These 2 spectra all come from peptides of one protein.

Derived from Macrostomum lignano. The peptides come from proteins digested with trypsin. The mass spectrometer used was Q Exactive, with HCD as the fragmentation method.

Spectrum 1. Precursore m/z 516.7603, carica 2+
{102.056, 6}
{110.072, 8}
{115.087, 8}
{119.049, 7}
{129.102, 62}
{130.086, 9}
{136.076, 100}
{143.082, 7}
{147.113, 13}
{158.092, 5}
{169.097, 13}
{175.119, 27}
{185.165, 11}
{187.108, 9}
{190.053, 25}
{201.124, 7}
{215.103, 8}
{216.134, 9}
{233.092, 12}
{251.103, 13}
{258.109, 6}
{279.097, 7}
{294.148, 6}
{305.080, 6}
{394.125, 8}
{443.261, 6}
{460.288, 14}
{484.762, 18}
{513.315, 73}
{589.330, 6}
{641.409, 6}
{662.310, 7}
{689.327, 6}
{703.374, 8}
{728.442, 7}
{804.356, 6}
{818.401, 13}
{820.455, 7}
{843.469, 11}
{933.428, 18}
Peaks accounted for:
y(1) +R: 175.119
y(5): 513.315
y(6) +K: 641.409
y(7) +S: 728.442
y(8) +D: 843.469
b(1) +[+42.0106]-M[+15.9949]: 190.053
b(2) +D: 305.080
y(1)-NH3: 158.092
parent-CH4SO++: 484.762
What it could be:
  [+42.0106]-M[+15.9949]DSKPALGR: 99%

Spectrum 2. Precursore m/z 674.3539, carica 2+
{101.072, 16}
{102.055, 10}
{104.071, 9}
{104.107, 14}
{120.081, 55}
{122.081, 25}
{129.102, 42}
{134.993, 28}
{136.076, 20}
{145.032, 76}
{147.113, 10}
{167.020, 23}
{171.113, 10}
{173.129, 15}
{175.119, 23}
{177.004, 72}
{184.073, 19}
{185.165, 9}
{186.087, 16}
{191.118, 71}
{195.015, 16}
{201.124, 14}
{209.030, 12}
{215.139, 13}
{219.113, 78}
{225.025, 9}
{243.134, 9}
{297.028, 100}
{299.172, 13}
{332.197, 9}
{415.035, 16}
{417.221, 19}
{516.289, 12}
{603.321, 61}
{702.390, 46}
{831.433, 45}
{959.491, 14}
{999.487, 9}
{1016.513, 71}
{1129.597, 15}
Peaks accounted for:
y(1) +R: 175.119
y(4) +NAG: 417.221
y(5) +V: 516.289
y(6) +S: 603.321
y(7) +V: 702.390
y(8) +E: 831.433
y(9) +Q: 959.491
y(10) +G: 1016.513
y(11) +L: 1129.597
b(2) +AF: 219.113
b(3) +L: 332.197
y(10)-NH3: 999.487
a(2): 191.118
internal LG: 171.113
internal GQ: 186.087
internal LGQ: 299.172
imm(Q): 101.072
imm(E): 102.055
imm(F): 120.081
What it could be:
  AFLGQEVSVNAGR: 99%

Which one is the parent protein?
H15 domain-containing protein (A0A1I8J307).

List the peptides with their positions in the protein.
MDSKPALGR (1-9), AFLGQEVSVNAGR (61-73).

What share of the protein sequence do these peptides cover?
The peptides include 22 of the 112 residues of the protein (20%).